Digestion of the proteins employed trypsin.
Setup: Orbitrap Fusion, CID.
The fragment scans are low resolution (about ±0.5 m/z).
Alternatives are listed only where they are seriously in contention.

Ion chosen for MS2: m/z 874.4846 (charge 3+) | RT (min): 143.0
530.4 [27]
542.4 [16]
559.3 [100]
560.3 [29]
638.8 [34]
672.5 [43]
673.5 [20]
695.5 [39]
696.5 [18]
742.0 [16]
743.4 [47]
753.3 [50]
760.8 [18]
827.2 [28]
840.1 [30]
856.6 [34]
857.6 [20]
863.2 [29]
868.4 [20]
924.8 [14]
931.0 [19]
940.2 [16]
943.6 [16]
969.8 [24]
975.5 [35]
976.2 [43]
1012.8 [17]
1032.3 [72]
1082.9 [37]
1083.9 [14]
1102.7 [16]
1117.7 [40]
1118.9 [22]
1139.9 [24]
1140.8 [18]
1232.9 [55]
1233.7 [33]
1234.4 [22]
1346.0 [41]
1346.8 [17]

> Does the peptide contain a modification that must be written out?
Yes, this peptide carries a TMT 6/10/11-plex tag on the N-terminus.

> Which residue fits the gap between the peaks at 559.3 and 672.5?
Peak-to-peak difference 113.2; matches leucine or isoleucine (L/I), residue mass 113.1.

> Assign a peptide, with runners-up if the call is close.
(+229.16)-TVLGQQILGHLDSSSLALPSEAR
Confidence in the match: 0.99

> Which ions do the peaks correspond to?
542.4: y5-NH3 | 559.3: y5 | 560.3: y5 iso1 | 672.5: y6 | 695.5: b11 2+ | 742.0: y14 2+ | 743.4: y7 | 753.3: b12 2+ | 827.2: y16 2+ | 840.1: b14 2+ | 856.6: y8 or b6 | 940.2: b16 2+ | 943.6: y9 | 969.8: b7 | 975.5: b17 2+ | 1012.8: y10-H2O | 1032.3: b18 2+ | 1082.9: b8 | 1083.9: b8 iso1 | 1117.7: y11 | 1139.9: b9 | 1140.8: b9 iso1 | 1232.9: y12 | 1346.0: y13 | 1346.8: y13 iso1